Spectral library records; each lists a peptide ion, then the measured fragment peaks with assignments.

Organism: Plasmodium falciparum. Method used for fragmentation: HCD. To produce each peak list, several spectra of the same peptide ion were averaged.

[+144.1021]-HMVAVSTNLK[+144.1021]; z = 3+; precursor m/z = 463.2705
peak_mz: 110.072 | i: 212 | annotation: imm. H
peak_mz: 129.102 | i: 78
peak_mz: 130.087 | i: 63
peak_mz: 136.076 | i: 140
peak_mz: 143.118 | i: 58
peak_mz: 145.108 | i: 267 | annotation: cleaved tag
peak_mz: 145.114 | i: 51
peak_mz: 167.056 | i: 103
peak_mz: 171.077 | i: 71
peak_mz: 175.120 | i: 148
peak_mz: 179.065 | i: 54
peak_mz: 200.140 | i: 58
peak_mz: 207.109 | i: 55 | annotation: b2^2+
peak_mz: 216.098 | i: 58 | annotation: internal TN
peak_mz: 228.183 | i: 74
peak_mz: 242.646 | i: 234
peak_mz: 256.643 | i: 122 | annotation: b3^2+
peak_mz: 282.169 | i: 240 | annotation: b1
peak_mz: 291.216 | i: 999 | annotation: y1
peak_mz: 292.162 | i: 110 | annotation: b4^2+
peak_mz: 301.200 | i: 57
peak_mz: 341.019 | i: 53
peak_mz: 348.238 | i: 113
peak_mz: 359.030 | i: 420
peak_mz: 361.027 | i: 171
peak_mz: 402.249 | i: 48
peak_mz: 404.301 | i: 422 | annotation: y2
peak_mz: 413.210 | i: 359 | annotation: b2
peak_mz: 430.091 | i: 60
peak_mz: 484.285 | i: 83 | annotation: a3
peak_mz: 501.318 | i: 147 | annotation: y3-NH3
peak_mz: 512.280 | i: 407 | annotation: b3
peak_mz: 518.344 | i: 220 | annotation: y3
peak_mz: 583.317 | i: 516 | annotation: b4
peak_mz: 602.366 | i: 47 | annotation: y4-NH3
peak_mz: 619.392 | i: 76 | annotation: y4
peak_mz: 670.404 | i: 71
peak_mz: 682.386 | i: 71 | annotation: b5
peak_mz: 689.397 | i: 63 | annotation: y5-NH3
peak_mz: 706.425 | i: 97 | annotation: y5
Estimated confidence: near certain, 99%

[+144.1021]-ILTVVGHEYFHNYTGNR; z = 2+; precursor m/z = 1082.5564
peak_mz: 110.071 | i: 100 | annotation: imm. H
peak_mz: 136.076 | i: 42 | annotation: imm. Y
peak_mz: 145.108 | i: 283 | annotation: cleaved tag
peak_mz: 145.113 | i: 111
peak_mz: 175.119 | i: 117 | annotation: y1
peak_mz: 230.198 | i: 136 | annotation: a1
peak_mz: 258.194 | i: 302 | annotation: b1
peak_mz: 291.216 | i: 141
peak_mz: 346.184 | i: 85 | annotation: y3
peak_mz: 371.279 | i: 216 | annotation: b2
peak_mz: 428.301 | i: 179
peak_mz: 444.332 | i: 64 | annotation: a3
peak_mz: 447.233 | i: 100 | annotation: y4
peak_mz: 454.316 | i: 999 | annotation: b3-H2O
peak_mz: 472.327 | i: 619 | annotation: b3
peak_mz: 527.370 | i: 113
peak_mz: 543.400 | i: 147 | annotation: a4
peak_mz: 553.385 | i: 540 | annotation: b4-H2O
peak_mz: 571.395 | i: 411 | annotation: b4
peak_mz: 610.296 | i: 104 | annotation: y5
peak_mz: 670.464 | i: 201 | annotation: b5
peak_mz: 707.313 | i: 64 | annotation: y6-NH3
peak_mz: 724.339 | i: 174 | annotation: y6
peak_mz: 727.485 | i: 142 | annotation: b6
peak_mz: 836.551 | i: 67 | annotation: a7
peak_mz: 844.374 | i: 45 | annotation: y7-NH3
peak_mz: 861.398 | i: 186 | annotation: y7
peak_mz: 864.546 | i: 62 | annotation: b7
peak_mz: 953.968 | i: 44 | annotation: y16^2+
peak_mz: 993.589 | i: 82 | annotation: b8
peak_mz: 1008.467 | i: 150 | annotation: y8
peak_mz: 1073.556 | i: 47 | annotation: precursor-H2O^2+
peak_mz: 1074.047 | i: 113 | annotation: precursor-NH3^2+
peak_mz: 1156.653 | i: 44 | annotation: b9
peak_mz: 1171.531 | i: 270 | annotation: y9
peak_mz: 1300.572 | i: 175 | annotation: y10
peak_mz: 1437.633 | i: 157 | annotation: y11
peak_mz: 1494.653 | i: 333 | annotation: y12
peak_mz: 1593.725 | i: 170 | annotation: y13
peak_mz: 1692.795 | i: 42 | annotation: y14
Estimated confidence: near certain, 99%

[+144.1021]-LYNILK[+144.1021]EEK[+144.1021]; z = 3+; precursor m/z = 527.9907
peak_mz: 136.076 | i: 385 | annotation: imm. Y
peak_mz: 145.108 | i: 259 | annotation: cleaved tag
peak_mz: 145.113 | i: 129
peak_mz: 229.155 | i: 100
peak_mz: 230.199 | i: 105 | annotation: a1
peak_mz: 249.160 | i: 74
peak_mz: 258.194 | i: 152 | annotation: b1
peak_mz: 278.114 | i: 105 | annotation: internal YN
peak_mz: 291.216 | i: 359 | annotation: y1
peak_mz: 391.199 | i: 106 | annotation: internal YNI
peak_mz: 402.248 | i: 141 | annotation: y2-H2O
peak_mz: 411.254 | i: 121 | annotation: y4^2+
peak_mz: 420.258 | i: 289 | annotation: y2
peak_mz: 429.259 | i: 103
peak_mz: 467.796 | i: 204 | annotation: y5^2+
peak_mz: 517.338 | i: 103 | annotation: b6^2+
peak_mz: 522.319 | i: 93 | annotation: precursor-NH3^3+
peak_mz: 524.339 | i: 154 | annotation: y6^2+
peak_mz: 531.290 | i: 79 | annotation: y3-H2O
peak_mz: 533.342 | i: 134
peak_mz: 535.301 | i: 222 | annotation: b3
peak_mz: 549.302 | i: 197 | annotation: y3
peak_mz: 581.360 | i: 264 | annotation: y7^2+
peak_mz: 648.386 | i: 131 | annotation: b4
peak_mz: 657.370 | i: 270
peak_mz: 661.888 | i: 92
peak_mz: 662.891 | i: 595 | annotation: y8^2+
peak_mz: 677.398 | i: 66
peak_mz: 696.406 | i: 92
peak_mz: 710.923 | i: 84
peak_mz: 718.433 | i: 124
peak_mz: 718.933 | i: 138
peak_mz: 719.434 | i: 999
peak_mz: 790.482 | i: 83
peak_mz: 798.432 | i: 92
peak_mz: 821.501 | i: 157 | annotation: y4
peak_mz: 885.465 | i: 76
peak_mz: 934.584 | i: 102 | annotation: y5
peak_mz: 1180.674 | i: 88
peak_mz: 1293.755 | i: 83
Estimated confidence: near certain, 99%

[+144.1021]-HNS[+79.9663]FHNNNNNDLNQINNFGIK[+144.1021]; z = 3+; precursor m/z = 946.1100
peak_mz: 291.213 | i: 597 | annotation: y1
peak_mz: 396.213 | i: 118 | annotation: b2
peak_mz: 404.295 | i: 99 | annotation: y2
peak_mz: 461.318 | i: 495 | annotation: y3
peak_mz: 595.238 | i: 160 | annotation: b8^2+
peak_mz: 608.386 | i: 278 | annotation: y4
peak_mz: 612.292 | i: 187 | annotation: b4-H3PO4
peak_mz: 709.774 | i: 150
peak_mz: 718.291 | i: 322
peak_mz: 722.424 | i: 288 | annotation: y5
peak_mz: 767.278 | i: 473
peak_mz: 831.855 | i: 267
peak_mz: 836.469 | i: 999 | annotation: y6
peak_mz: 847.335 | i: 127 | annotation: b5
peak_mz: 872.334 | i: 123
peak_mz: 880.844 | i: 234
peak_mz: 887.382 | i: 143
peak_mz: 895.887 | i: 310
peak_mz: 902.427 | i: 288
peak_mz: 908.098 | i: 470
peak_mz: 908.758 | i: 288
peak_mz: 913.774 | i: 505
peak_mz: 935.083 | i: 193
peak_mz: 936.348 | i: 160
peak_mz: 940.763 | i: 390
peak_mz: 949.553 | i: 528 | annotation: y7
peak_mz: 1077.606 | i: 233 | annotation: y8
peak_mz: 1191.656 | i: 419 | annotation: y9
Estimated confidence: near certain, 99%

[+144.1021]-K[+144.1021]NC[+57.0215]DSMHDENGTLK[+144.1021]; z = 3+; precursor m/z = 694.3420
peak_mz: 110.071 | i: 704 | annotation: imm. H
peak_mz: 148.842 | i: 241
peak_mz: 148.848 | i: 299
peak_mz: 148.854 | i: 294
peak_mz: 148.860 | i: 595
peak_mz: 148.878 | i: 637
peak_mz: 148.885 | i: 338
peak_mz: 148.891 | i: 273
peak_mz: 148.897 | i: 246
peak_mz: 173.516 | i: 317
peak_mz: 253.093 | i: 311 | annotation: internal HD
peak_mz: 291.215 | i: 599 | annotation: y1
peak_mz: 391.078 | i: 206
peak_mz: 403.711 | i: 335 | annotation: b4^2+
peak_mz: 404.302 | i: 254 | annotation: y2
peak_mz: 408.232 | i: 223
peak_mz: 447.224 | i: 299 | annotation: b5^2+
peak_mz: 529.278 | i: 238 | annotation: y8^2+
peak_mz: 562.370 | i: 310 | annotation: y4
peak_mz: 567.278 | i: 383
peak_mz: 567.781 | i: 511
peak_mz: 581.274 | i: 324 | annotation: b7^2+
peak_mz: 638.784 | i: 999 | annotation: b8^2+
peak_mz: 676.415 | i: 248 | annotation: y5
peak_mz: 678.348 | i: 204
peak_mz: 688.674 | i: 352 | annotation: precursor-NH3^3+
peak_mz: 703.312 | i: 290 | annotation: b9^2+
peak_mz: 760.830 | i: 210
peak_mz: 805.454 | i: 276 | annotation: y6
peak_mz: 806.408 | i: 432 | annotation: b4
peak_mz: 814.456 | i: 575
peak_mz: 875.435 | i: 220 | annotation: b5-H2O
peak_mz: 920.494 | i: 674 | annotation: y7
peak_mz: 960.950 | i: 214
peak_mz: 968.965 | i: 388
peak_mz: 1013.492 | i: 202
peak_mz: 1024.476 | i: 325 | annotation: b6
peak_mz: 1067.055 | i: 228
peak_mz: 1106.231 | i: 216
peak_mz: 1127.530 | i: 205
Estimated confidence: near certain, 99%

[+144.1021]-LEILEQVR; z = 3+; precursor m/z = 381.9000
peak_mz: 102.055 | i: 252 | annotation: imm. E
peak_mz: 129.066 | i: 112
peak_mz: 136.076 | i: 383
peak_mz: 142.098 | i: 87
peak_mz: 145.109 | i: 311 | annotation: cleaved tag
peak_mz: 158.093 | i: 264 | annotation: y1-NH3
peak_mz: 165.055 | i: 241
peak_mz: 175.119 | i: 604 | annotation: y1
peak_mz: 182.082 | i: 140
peak_mz: 182.129 | i: 68
peak_mz: 183.113 | i: 137
peak_mz: 200.140 | i: 62
peak_mz: 230.199 | i: 138 | annotation: a1
peak_mz: 232.142 | i: 154
peak_mz: 240.099 | i: 183 | annotation: internal EQ-H2O
peak_mz: 257.162 | i: 156 | annotation: y2-NH3
peak_mz: 258.109 | i: 97 | annotation: internal EQ
peak_mz: 258.194 | i: 295 | annotation: b1
peak_mz: 274.188 | i: 204 | annotation: y2
peak_mz: 291.216 | i: 324
peak_mz: 294.146 | i: 68
peak_mz: 359.242 | i: 159 | annotation: a2
peak_mz: 367.210 | i: 74
peak_mz: 384.236 | i: 61 | annotation: y3-H2O
peak_mz: 385.219 | i: 182 | annotation: y3-NH3
peak_mz: 386.253 | i: 139
peak_mz: 387.237 | i: 999 | annotation: b2
peak_mz: 402.247 | i: 453 | annotation: y3
peak_mz: 420.260 | i: 74
peak_mz: 438.284 | i: 57
peak_mz: 448.232 | i: 146
peak_mz: 449.236 | i: 194
peak_mz: 467.246 | i: 68
peak_mz: 472.326 | i: 156 | annotation: a3
peak_mz: 496.253 | i: 61
peak_mz: 499.339 | i: 74
peak_mz: 501.325 | i: 136
peak_mz: 513.279 | i: 247 | annotation: y4-H2O
peak_mz: 531.290 | i: 523 | annotation: y4
peak_mz: 644.375 | i: 71 | annotation: y5
Estimated confidence: near certain, 99%